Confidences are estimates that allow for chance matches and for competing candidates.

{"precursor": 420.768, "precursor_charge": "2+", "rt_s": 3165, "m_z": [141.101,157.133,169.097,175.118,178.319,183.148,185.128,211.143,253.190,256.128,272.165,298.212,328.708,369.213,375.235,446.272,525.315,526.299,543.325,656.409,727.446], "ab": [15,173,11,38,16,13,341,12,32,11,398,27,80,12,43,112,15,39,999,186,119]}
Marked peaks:
- y1 +R, 175.118
- y3 +SL, 375.235
- y4 +A, 446.272
- y5 +P, 543.325
- y5(2+), 272.165
- y6 +L, 656.409
- y6(2+), 328.708
- y7 +A, 727.446
- b2 +LA, 185.128
- b3 +L, 298.212
- y5-H2O, 525.315
- y5-NH3, 526.299
- a2, 157.133
- internal-PA-CO, 141.101
- internal-PA, 169.097
- internal-LP-CO, 183.148
- internal-LP, 211.143
- internal-PAS, 256.128
- internal-LPAS, 369.213
Peptide: LALPASLR - 50%; or LALPASIR - 50%
I/L variants: identical fragment masses.
Neutral mass: 839.521 Da

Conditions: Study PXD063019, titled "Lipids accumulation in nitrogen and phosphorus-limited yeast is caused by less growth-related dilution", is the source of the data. The study covers Yarrowia lipolytica and Rhodotorula toruloides. Recorded for this sample: strain: IFO0880; material: cells; method: label-free data-dependent acquisition, Orbitrap Fusion Lumos. Digestion was done with trypsin. Fragmentation type: HCD.